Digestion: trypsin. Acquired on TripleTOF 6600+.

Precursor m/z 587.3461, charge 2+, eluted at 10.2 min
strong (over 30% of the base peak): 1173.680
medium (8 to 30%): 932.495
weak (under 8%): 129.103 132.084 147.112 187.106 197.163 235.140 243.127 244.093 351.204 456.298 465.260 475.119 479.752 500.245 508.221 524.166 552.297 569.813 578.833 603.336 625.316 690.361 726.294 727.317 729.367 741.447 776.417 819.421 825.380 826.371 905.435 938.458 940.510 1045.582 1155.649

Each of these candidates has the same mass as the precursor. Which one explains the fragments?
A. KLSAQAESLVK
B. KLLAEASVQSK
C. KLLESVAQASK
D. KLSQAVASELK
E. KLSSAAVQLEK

Choice C, KLLESVAQASK. Matched ions (b and y): 3 for A, 4 for B, 6 for C, 3 for D and 3 for E.

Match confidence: 99%
Ion assignments: y1 (147.112), y6 (603.336), y7 (690.361), y8 (819.421), y9 (932.495), y10 (1045.582), b7 (741.447), precursor-17^2+ (578.833), precursor (1173.680)